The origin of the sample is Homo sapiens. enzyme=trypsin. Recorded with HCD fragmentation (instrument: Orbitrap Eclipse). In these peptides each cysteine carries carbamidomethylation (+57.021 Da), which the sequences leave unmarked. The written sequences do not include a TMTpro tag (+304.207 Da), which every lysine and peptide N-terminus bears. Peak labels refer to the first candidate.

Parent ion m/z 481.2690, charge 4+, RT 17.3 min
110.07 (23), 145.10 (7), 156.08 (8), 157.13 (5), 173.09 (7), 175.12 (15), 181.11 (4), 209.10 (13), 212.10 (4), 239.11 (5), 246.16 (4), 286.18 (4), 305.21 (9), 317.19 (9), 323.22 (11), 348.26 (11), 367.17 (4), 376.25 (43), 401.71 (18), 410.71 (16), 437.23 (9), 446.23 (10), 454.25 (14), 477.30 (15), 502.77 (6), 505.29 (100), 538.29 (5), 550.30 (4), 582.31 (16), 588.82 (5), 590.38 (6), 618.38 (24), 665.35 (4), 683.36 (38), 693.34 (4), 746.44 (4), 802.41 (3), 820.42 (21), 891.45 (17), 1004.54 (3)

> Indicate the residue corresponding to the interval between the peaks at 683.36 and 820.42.
Observed difference: 137.06. Matching residue: histidine (H). Residue mass: 137.06.

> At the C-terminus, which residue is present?
Arginine, symbol R.

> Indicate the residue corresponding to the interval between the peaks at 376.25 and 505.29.
The peaks are 129.04 apart, matching glutamate (E) with residue mass 129.04.

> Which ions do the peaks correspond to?
* 110.07 = imm H
* 145.10 = internal TA-CO
* 173.09 = internal TA
* 175.12 = y1
* 181.11 = internal AH-CO
* 209.10 = internal AH
* 239.11 = internal HT
* 246.16 = y2
* 286.18 = internal TAL
* 305.21 = intact tag
* 317.19 = y3
* 348.26 = a1
* 367.17 = internal HTQ
* 376.25 = b1
* 401.71 = y7-H2O^2
* 410.71 = y7^2
* 437.23 = y4-NH3
* 446.23 = y8^2
* 454.25 = y4
* 477.30 = a2
* 502.77 = y9^2
* 505.29 = b2
* 538.29 = y10^2
* 582.31 = y5
* 588.82 = y11^2
* 590.38 = a3
* 618.38 = b3
* 665.35 = y6-H2O
* 683.36 = y6
* 746.44 = b4
* 802.41 = y7-H2O
* 820.42 = y7
* 891.45 = y8
* 1004.54 = y9

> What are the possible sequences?
AELQTALAHTQHAAR 99%